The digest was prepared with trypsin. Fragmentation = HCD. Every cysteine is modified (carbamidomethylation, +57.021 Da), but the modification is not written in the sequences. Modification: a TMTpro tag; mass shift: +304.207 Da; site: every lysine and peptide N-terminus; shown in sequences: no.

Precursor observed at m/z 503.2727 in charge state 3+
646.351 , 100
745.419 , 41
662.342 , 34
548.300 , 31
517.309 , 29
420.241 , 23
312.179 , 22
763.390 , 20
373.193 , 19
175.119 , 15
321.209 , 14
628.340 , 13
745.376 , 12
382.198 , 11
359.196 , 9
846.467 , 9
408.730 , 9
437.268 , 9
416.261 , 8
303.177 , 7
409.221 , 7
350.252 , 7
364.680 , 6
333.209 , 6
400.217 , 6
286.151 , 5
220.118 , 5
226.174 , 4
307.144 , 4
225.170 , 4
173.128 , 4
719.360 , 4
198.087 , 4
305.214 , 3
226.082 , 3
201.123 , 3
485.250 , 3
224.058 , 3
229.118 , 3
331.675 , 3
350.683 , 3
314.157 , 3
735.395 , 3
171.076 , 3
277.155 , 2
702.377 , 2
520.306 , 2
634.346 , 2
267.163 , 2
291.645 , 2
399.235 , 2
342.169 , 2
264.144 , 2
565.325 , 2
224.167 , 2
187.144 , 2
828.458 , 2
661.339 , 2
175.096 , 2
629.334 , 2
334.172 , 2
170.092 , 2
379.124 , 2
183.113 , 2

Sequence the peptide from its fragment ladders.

The precursor sits at m/z 503.2727 with charge 3+, so the neutral mass is 1506.796 Da.

In the y series, reading runs from the C-terminus and begins at water plus a proton (19.018):
y1 175.119: +156.101 = R
y2 303.177: +128.058 = Q
y3 416.261: +113.084 = L/I
y4 517.309: +101.048 = T
y5 646.351: +129.042 = E
y6 745.419: +99.068 = V
y7 846.467: +101.048 = T
What is left from the last y ion to MH+: 661.34 = a gap that this step does not resolve

Series: b; read from: N-terminus; start: a proton (1.007):
b1 420.241: +419.234 = D with the terminal +304.21
b2 548.300: +128.059 = Q
b3 662.342: +114.042 = N
b4 763.390: +101.048 = T

The peptide assignment is DQNTVETLQR, for which the calculated mass is 1506.796 Da. Caveat: nothing in these steps tells L from I.

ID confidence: 99%
What each peak is: 175.119 -> y1, 303.177 -> y2, 416.261 -> y3, 517.309 -> y4, 646.351 -> y5, 745.419 -> y6, 846.467 -> y7, 420.241 -> b1, 548.300 -> b2, 662.342 -> b3, 763.390 -> b4, 286.151 -> y2-NH3, 399.235 -> y3-NH3, 628.340 -> y5-H2O, 828.458 -> y7-H2O, 745.376 -> b4-H2O, 520.306 -> a2, 634.346 -> a3, 735.395 -> a4, 173.128 -> internal-TV-CO, 183.113 -> internal-TV-H2O, 201.123 -> internal-TV, 229.118 -> internal-VE, 305.214 -> whole tag